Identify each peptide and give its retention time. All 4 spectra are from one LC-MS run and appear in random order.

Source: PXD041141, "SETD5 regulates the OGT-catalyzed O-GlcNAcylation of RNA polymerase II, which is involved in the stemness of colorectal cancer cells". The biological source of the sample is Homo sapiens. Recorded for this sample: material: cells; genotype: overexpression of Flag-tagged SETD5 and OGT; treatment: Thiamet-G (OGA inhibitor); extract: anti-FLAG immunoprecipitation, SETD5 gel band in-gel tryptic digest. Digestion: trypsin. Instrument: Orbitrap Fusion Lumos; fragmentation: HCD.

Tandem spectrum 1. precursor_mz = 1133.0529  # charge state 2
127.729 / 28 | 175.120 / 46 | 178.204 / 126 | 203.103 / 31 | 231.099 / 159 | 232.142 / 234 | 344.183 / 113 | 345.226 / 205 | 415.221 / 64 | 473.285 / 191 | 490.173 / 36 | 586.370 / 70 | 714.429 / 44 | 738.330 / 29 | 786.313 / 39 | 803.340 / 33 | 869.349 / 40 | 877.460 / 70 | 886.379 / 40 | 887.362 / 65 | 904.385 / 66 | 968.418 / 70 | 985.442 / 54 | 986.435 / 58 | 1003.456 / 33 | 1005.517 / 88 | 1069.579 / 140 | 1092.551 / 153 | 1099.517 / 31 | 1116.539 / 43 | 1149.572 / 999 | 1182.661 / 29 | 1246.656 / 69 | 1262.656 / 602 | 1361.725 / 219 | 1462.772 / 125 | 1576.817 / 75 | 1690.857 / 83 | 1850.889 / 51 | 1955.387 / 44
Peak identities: {"175.120": "y(1)", "232.142": "y(2)", "345.226": "y(3)", "473.285": "y(4)", "586.370": "y(5)", "714.429": "y(6)", "877.460": "y(7)", "1005.517": "y(8)", "1092.551": "y(9)", "1149.572": "y(10)", "1262.656": "y(11)", "1361.725": "y(12)", "1462.772": "y(13)", "1576.817": "y(14)", "1690.857": "y(15)", "1850.889": "y(16)", "231.099": "b(2)", "344.183": "b(3)", "415.221": "b(4)", "803.340": "b(7)", "904.385": "b(8)", "1003.456": "b(9)", "1116.539": "b(10)", "786.313": "b(7)-NH3", "886.379": "b(8)-H2O", "887.362": "b(8)-NH3", "985.442": "b(9)-H2O", "986.435": "b(9)-NH3", "1099.517": "b(10)-NH3", "203.103": "a(2)", "490.173": "internal C(cam)NNT"}
Suggested sequence: TELAC(cam)NNTVIGSQM(diox)QLQLGR
How sure: 90%
Lower-ranked matches: none close
Recorded at 32.1 min

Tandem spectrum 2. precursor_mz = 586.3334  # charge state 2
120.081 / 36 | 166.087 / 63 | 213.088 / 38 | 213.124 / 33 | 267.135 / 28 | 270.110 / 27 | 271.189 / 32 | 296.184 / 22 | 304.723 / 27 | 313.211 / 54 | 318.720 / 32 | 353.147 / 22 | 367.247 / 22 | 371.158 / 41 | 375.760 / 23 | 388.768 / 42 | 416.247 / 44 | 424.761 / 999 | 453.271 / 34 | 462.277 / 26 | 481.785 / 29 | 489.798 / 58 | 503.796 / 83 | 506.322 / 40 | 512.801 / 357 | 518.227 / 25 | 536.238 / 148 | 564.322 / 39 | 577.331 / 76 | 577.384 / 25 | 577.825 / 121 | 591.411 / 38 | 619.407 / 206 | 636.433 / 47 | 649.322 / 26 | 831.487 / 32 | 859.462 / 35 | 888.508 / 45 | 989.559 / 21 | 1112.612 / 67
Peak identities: {"166.087": "y(1)", "267.135": "y(2)", "536.238": "y(5)", "649.322": "y(6)", "859.462": "y(8)", "313.211": "b(2)", "636.433": "b(5)", "318.720": "b(5)²⁺", "367.247": "b(6)²⁺", "424.761": "b(7)²⁺", "453.271": "b(8)²⁺", "503.796": "b(9)²⁺", "518.227": "y(5)-H2O", "296.184": "b(2)-NH3", "506.322": "b(4)-NH3", "619.407": "b(5)-NH3", "831.487": "b(7)-NH3", "416.247": "b(7)-NH3²⁺", "888.508": "b(8)-NH3", "989.559": "b(9)-NH3", "577.331": "p-H2O²⁺", "577.825": "p-NH3²⁺", "213.088": "internal PD", "270.110": "internal PDG", "371.158": "internal PDGT", "120.081": "imm. F"}
Suggested sequence: RRPLLPDGTF
How sure: 99%
Lower-ranked matches: none close
Recorded at 26.3 min

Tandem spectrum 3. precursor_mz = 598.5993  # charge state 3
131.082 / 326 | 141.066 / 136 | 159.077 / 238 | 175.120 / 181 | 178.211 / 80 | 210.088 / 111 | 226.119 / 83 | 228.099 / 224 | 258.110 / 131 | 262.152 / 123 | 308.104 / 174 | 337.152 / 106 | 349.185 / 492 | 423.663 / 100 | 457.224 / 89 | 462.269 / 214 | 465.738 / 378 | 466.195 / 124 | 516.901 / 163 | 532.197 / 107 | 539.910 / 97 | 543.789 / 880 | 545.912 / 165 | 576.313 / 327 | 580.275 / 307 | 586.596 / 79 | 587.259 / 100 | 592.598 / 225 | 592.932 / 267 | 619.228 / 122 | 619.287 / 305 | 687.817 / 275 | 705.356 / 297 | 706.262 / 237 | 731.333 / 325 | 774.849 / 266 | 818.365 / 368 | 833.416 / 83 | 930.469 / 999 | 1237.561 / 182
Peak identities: {"175.120": "y(1)", "262.152": "y(2)", "349.185": "y(3)", "462.269": "y(4)", "576.313": "y(5)", "705.356": "y(6)", "833.416": "y(7)", "930.469": "y(8)", "465.738": "y(8)²⁺", "543.789": "y(9)²⁺", "1237.561": "y(10)", "619.287": "y(10)²⁺", "687.817": "y(11)²⁺", "731.333": "y(12)²⁺", "774.849": "y(13)²⁺", "516.901": "y(13)³⁺", "818.365": "y(14)²⁺", "545.912": "y(14)³⁺", "159.077": "b(2)", "457.224": "y(8)-NH3²⁺", "141.066": "b(2)-H2O", "228.099": "b(3)-H2O", "423.663": "b(8)-H2O²⁺", "131.082": "a(2)", "592.598": "p-H2O³⁺", "592.932": "p-NH3³⁺", "226.119": "internal PQ", "258.110": "internal QE", "308.104": "internal C(triox)R", "532.197": "internal SHC(triox)R"}
Suggested sequence: GTSSSHC(triox)RPQENISSR
How sure: 90%
Lower-ranked matches: none close
Recorded at 10.2 min

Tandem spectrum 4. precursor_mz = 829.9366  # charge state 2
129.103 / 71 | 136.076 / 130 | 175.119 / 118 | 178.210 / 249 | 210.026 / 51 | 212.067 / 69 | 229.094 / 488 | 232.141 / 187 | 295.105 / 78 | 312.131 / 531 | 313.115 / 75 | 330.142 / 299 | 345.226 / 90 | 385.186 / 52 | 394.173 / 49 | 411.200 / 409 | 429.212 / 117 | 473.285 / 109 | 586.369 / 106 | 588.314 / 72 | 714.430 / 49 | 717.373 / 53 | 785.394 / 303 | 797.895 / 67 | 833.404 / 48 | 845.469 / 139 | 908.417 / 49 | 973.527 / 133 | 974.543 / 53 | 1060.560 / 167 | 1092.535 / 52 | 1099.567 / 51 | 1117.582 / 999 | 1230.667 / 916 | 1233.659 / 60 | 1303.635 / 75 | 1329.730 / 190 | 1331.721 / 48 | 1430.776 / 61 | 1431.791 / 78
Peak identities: {"175.119": "y(1)", "232.141": "y(2)", "345.226": "y(3)", "473.285": "y(4)", "586.369": "y(5)", "714.430": "y(6)", "845.469": "y(7)", "973.527": "y(8)", "1060.560": "y(9)", "1117.582": "y(10)", "1230.667": "y(11)", "1329.730": "y(12)", "1430.776": "y(13)", "229.094": "b(2)", "330.142": "b(3)", "429.212": "b(4)", "1099.567": "y(10)-H2O", "212.067": "b(2)-NH3", "312.131": "b(3)-H2O", "313.115": "b(3)-NH3", "411.200": "b(4)-H2O", "1431.791": "y(13) iso1"}
Suggested sequence: NNTVIGSQMQLQLGR
How sure: 99%
Lower-ranked matches: none close
Recorded at 32.0 min